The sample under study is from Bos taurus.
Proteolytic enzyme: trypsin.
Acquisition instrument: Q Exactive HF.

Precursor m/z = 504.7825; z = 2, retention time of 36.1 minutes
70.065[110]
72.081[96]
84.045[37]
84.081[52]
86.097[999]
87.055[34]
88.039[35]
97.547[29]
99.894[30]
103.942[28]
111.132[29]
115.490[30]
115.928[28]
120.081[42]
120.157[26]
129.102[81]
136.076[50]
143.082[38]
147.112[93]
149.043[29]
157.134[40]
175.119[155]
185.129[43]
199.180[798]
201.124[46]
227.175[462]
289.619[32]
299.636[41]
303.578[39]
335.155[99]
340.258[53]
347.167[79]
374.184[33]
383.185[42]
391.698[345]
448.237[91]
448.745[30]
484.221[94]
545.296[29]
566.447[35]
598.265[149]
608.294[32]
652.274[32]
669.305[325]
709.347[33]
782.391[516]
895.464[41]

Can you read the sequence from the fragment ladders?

At charge 2+, a precursor m/z of 504.7825 gives a neutral mass of 1007.550 Da.

y ladder, starting at 19.018 for water plus a proton, read from the C-terminus:
y1 175.119: +156.101 = R
y3 347.167: +172.048 = a gap, perhaps D + G
y4 484.221: +137.054 = H
y5 598.265: +114.044 = N
y6 669.305: +71.040 = A
y7 782.391: +113.086 = L/I
y8 895.464: +113.073 = L/I
MH+ - last y ion: 113.09 = L/I

The b ions, taken from the N-terminus, build up from a proton (1.007):
b2 227.175: +226.168 = tentatively L/I + L/I
b3 340.258: +113.083 = L/I

That gives LLLANH(172.048 Da)R; these steps do not settle the rest. Each L may be isoleucine.

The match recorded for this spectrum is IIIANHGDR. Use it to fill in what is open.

Gap 172.048 -> GD (172.048)
Peptide mass: 1007.551 Da (calculated).

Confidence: 99%
Peak labels:
imm(L/I): 86.097
a2: 199.180
y7: 782.391
b2: 227.175
y7(2+): 391.698
y6: 669.305
y1: 175.119
y5: 598.265
y6(2+): 335.155
y4: 484.221
y8(2+): 448.237
y3: 347.167
b3: 340.258
internal IA: 185.129
y7-NH3(2+): 383.185
y8: 895.464
y5(2+): 299.636
internal IA-CO: 157.134
imm(D): 88.039
imm(N): 87.055
y6-NH3: 652.274